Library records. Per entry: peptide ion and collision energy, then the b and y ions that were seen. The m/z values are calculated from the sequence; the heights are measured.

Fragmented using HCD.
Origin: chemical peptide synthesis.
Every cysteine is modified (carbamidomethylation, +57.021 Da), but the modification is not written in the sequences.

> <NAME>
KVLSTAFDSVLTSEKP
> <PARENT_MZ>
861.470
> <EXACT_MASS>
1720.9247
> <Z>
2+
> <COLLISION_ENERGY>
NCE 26
# Ion m/z;I(rel);label
116.07;0.660;y1
228.17;0.547;b2
244.17;0.892;y2
341.25;0.531;b3
373.21;0.184;y3
460.24;0.420;y4
529.33;0.330;b5
561.29;0.475;y5
600.37;0.613;b6
631.85;0.188;b12++
674.37;0.432;y6
747.44;0.433;b7
797.42;0.157;y15++
803.94;0.919;b15++
860.47;0.648;y8
862.47;0.605;b8
975.50;0.301;y9
1048.57;0.888;b10
1122.57;0.766;y10
1161.65;1.000;b11
1193.60;0.407;y11
1262.70;0.573;b12
1294.65;0.287;y12
1349.73;0.179;b13
1381.68;0.591;y13
1478.77;0.673;b14
1494.77;0.505;y14

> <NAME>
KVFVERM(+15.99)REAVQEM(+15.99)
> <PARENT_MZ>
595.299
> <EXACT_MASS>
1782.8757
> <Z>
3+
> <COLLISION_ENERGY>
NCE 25
# Ion m/z;I(rel);label
166.05;0.830;y1
228.17;0.076;b2
295.10;0.131;y2
423.15;0.044;y3
591.27;0.117;y9++
596.32;0.052;b9++
681.37;0.137;b11++
705.33;0.056;y11++
745.40;0.525;b12++
778.86;0.867;y12++
809.92;1.000;b13++
828.40;0.802;y13++

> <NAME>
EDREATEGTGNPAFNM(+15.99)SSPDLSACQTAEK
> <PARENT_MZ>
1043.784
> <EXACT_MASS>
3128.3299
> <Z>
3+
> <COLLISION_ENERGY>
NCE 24
# Ion m/z;I(rel);label
147.11;0.030;y1
276.16;0.058;y2
347.19;0.070;y3
448.24;0.063;y4
530.22;0.031;b4
576.30;0.057;y5
580.74;0.073;b11++
601.26;0.074;b5
610.28;0.198;y11++
629.27;0.039;b12++
653.80;0.045;y12++
664.79;0.102;b13++
702.31;0.082;b6
736.33;0.109;y6
738.32;0.051;b14++
795.34;0.072;b15++
807.37;0.178;y7
827.86;0.058;y15++
831.35;0.130;b7
868.86;0.158;b16++
888.37;0.057;b8
894.40;0.234;y8
901.39;0.090;y16++
912.38;0.066;b17++
955.89;0.079;b18++
985.44;0.503;y18++
989.42;0.078;b9
1007.48;0.103;y9
1042.46;0.035;y19++
1046.44;0.064;b10
1061.93;0.037;b20++
1070.97;0.070;y20++
1118.48;0.034;b21++
1122.51;0.074;y10
1160.48;0.691;b11
1214.52;0.032;y23++
1219.56;1.000;y11
1306.59;0.196;y12
1328.57;0.206;b13
1393.63;0.202;y13
1475.64;0.159;b14
1540.66;0.069;y14
1589.68;0.062;b15
1654.70;0.097;y15
1801.77;0.027;y16
1910.78;0.044;b18

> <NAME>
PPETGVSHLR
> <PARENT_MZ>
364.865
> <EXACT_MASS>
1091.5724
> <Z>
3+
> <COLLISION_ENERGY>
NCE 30
# Ion m/z;I(rel);label
175.12;0.781;y1
195.11;0.059;b2
213.13;0.278;y3++
256.65;0.242;y4++
288.20;0.395;y2
385.22;0.234;y7++
425.26;0.446;y3
449.74;0.100;y8++
482.22;0.295;b5
498.27;0.818;y9++
512.29;0.886;y4
581.29;0.169;b6
611.36;0.107;y5
668.38;0.409;y6
769.43;1.000;y7
898.47;0.355;y8

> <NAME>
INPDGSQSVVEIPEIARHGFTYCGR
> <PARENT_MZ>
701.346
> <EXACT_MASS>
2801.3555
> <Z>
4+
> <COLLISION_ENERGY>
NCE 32
# Ion m/z;I(rel);label
175.12;0.071;y1
228.13;0.184;b2
521.92;0.247;y13+++
555.23;0.023;y4
612.79;0.029;y10++
648.34;0.020;b18+++
669.33;0.106;y11++
733.85;0.049;y12++
782.38;1.000;y13++
799.36;0.041;b8
838.92;0.174;y14++
859.08;0.143;y23+++
897.10;0.037;y24+++
903.44;0.236;y15++
952.98;0.277;y16++
997.43;0.031;y8
1002.51;0.098;y17++
1046.03;0.106;y18++
1110.05;0.035;y19++
1182.08;0.028;y21++

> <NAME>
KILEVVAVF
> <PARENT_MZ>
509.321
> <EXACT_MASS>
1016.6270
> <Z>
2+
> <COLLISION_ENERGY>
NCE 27
# Ion m/z;I(rel);label
166.09;0.737;y1
242.19;0.005;b2
265.15;0.164;y2
336.19;0.012;y3
341.73;0.083;b6++
355.27;0.017;b3
377.25;0.125;b7++
426.78;0.007;b8++
435.26;0.010;y4
484.31;0.025;b4
583.38;0.139;b5
682.45;0.290;b6
753.49;1.000;b7
852.56;0.579;b8

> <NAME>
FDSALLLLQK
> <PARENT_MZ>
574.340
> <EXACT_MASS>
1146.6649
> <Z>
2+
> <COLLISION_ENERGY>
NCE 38
# Ion m/z;I(rel);label
147.11;0.481;y1
263.10;1.000;b2
275.17;0.463;y2
350.13;0.311;b3
388.26;0.682;y3
501.34;0.542;y4
534.26;0.086;b5
614.42;0.618;y5
727.51;0.384;y6
798.54;0.138;y7
885.58;0.338;y8
1000.60;0.157;y9

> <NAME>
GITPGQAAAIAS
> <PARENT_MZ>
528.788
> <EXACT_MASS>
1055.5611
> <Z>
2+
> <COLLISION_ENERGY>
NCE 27
# Ion m/z;I(rel);label
106.05;0.771;y1
171.11;0.705;b2
177.09;0.843;y2
272.16;0.505;b3
625.33;0.111;b7
696.37;0.165;b8
767.40;1.000;b9
785.42;0.506;y9
880.49;0.483;b10
886.46;0.134;y10